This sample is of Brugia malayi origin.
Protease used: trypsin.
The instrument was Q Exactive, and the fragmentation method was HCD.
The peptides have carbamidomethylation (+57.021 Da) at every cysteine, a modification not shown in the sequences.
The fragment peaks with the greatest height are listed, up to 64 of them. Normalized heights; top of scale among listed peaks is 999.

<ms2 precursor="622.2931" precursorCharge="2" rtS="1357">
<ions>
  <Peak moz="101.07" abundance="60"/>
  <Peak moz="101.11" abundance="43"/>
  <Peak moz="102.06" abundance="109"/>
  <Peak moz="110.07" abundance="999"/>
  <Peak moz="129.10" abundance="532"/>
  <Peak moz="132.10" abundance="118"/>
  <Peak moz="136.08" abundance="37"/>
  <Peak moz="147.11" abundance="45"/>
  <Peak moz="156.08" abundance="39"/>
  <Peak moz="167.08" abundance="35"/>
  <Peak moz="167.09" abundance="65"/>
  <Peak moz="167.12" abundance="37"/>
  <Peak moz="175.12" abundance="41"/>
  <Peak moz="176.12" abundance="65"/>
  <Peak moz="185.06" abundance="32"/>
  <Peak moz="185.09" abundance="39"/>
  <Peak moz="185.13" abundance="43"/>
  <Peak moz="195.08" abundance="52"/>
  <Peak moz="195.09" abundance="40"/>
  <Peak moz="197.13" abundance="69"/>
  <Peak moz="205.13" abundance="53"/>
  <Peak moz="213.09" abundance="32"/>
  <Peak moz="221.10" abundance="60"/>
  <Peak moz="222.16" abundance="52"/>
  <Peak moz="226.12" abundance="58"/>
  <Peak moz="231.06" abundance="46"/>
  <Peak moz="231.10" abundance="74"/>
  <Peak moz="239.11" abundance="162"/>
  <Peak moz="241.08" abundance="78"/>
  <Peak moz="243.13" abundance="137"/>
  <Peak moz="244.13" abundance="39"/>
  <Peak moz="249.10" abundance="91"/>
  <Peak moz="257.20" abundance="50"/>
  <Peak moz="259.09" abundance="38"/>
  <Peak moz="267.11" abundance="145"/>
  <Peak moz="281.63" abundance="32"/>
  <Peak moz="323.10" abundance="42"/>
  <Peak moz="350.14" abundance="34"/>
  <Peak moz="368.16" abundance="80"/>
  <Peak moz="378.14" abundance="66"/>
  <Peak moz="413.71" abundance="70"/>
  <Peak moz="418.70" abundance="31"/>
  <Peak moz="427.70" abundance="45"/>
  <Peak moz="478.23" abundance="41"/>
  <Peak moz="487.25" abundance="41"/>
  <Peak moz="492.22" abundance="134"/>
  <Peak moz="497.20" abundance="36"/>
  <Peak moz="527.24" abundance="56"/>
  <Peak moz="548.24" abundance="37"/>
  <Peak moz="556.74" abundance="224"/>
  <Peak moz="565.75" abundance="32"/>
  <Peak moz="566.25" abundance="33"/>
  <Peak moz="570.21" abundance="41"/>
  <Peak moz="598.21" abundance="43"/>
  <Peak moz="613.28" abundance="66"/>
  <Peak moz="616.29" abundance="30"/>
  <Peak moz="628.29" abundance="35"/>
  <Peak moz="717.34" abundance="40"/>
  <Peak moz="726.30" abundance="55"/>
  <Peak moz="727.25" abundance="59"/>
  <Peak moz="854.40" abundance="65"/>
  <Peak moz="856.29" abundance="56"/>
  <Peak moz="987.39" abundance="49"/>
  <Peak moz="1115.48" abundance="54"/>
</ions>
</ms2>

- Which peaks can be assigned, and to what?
  y1 +L at 132.10, y4 +HEE at 527.24, y5 +T at 628.29, y8 +DDE at 987.39, y9 +K at 1115.48, b2 +KK at 257.20, b4 +DD at 487.25, b5 +E at 616.29, b6 +T at 717.34, b7 +H at 854.40, b7 2+ at 427.70, b8 2+ +E at 492.22, b9 2+ +E at 556.74, y2-H2O at 243.13, b7-H2O 2+ at 418.70, b9-NH3 2+ at 548.24, a1 at 101.11, prec-H2O 2+ at 613.28, int. ET-H2O at 213.09, int. TH-H2O at 221.10, int. DD at 231.06, int. ET at 231.10, int. TH at 239.11, int. EE-H2O at 241.08, int. KD at 244.13, int. HE-H2O at 249.10, int. EE at 259.09, int. HE at 267.11, int. ETH-H2O at 350.14, int. ETH at 368.16, int. ETHE at 497.20, immonium E at 102.06, immonium H at 110.07

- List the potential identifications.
  KKDDETHEEL
Match probability: 0.99

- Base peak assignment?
  The ion immonium H gives the peak at m/z 110.07; it corresponds to the immonium ion of histidine.

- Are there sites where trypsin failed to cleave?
  The missed-cleavage count is 2, with no cut after K1 and K2.

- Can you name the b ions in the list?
  b2, b4, b5, b6, b7, b8 and b9.